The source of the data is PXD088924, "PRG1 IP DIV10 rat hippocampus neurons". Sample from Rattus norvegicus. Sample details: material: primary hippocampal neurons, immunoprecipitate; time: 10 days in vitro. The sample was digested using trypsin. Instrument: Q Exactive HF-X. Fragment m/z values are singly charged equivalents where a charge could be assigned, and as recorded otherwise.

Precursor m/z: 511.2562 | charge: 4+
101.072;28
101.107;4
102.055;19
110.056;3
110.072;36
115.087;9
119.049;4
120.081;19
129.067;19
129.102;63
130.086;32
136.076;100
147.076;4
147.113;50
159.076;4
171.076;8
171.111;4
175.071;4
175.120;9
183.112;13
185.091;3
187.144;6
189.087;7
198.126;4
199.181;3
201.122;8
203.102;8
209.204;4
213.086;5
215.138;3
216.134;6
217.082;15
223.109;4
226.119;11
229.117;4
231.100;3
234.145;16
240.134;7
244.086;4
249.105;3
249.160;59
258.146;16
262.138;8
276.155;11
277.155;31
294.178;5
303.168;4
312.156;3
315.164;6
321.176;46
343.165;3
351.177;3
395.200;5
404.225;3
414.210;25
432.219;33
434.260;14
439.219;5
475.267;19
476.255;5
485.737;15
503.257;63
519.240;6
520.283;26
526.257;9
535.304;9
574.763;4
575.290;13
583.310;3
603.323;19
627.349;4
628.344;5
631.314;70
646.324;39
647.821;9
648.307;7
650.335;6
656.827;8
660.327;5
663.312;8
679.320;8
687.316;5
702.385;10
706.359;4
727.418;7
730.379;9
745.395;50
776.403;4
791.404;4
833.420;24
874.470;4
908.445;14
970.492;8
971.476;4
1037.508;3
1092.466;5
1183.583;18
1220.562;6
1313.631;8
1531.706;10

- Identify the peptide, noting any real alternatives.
  RTSSAQVEGGVHGLHSYEK, probability 0.99

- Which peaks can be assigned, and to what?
  147.113 is y1 +K, 276.155 is y2 +E, 439.219 is y3 +Y, 526.257 is y4 +S, 663.312 is y5 +H, 776.403 is y6 +L, 833.420 is y7 +G, 970.492 is y8 +H, 485.737 is y8(2+), 1183.583 is y11 +GGV, 395.200 is y11(3+), 656.827 is y12(2+) +E, 706.359 is y13(2+) +V, 432.219 is b4, 503.257 is b5 +A, 631.314 is b6 +Q, 730.379 is b7 +V, 129.102 is y1-H2O, 130.086 is y1-NH3, 258.146 is y2-H2O, 647.821 is y12-H2O(2+), 648.307 is y12-NH3(2+), 414.210 is b4-H2O, 404.225 is a4, 603.323 is a6, 702.385 is a7, 147.076 is int(SS-CO), 159.076 is int(SA), 171.076 is int(TS-H2O), 175.071 is int(SS), 189.087 is int(TS), 201.122 is int(VE-CO), 229.117 is int(VE), 351.177 is int(GGVH), 101.072 is imm. Q, 101.107 is imm. K, 102.055 is imm. E, 110.072 is imm. H, 136.076 is imm. Y

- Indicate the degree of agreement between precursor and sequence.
  Using the theoretical m/z of 511.2567, one obtains an error of -1.0 ppm.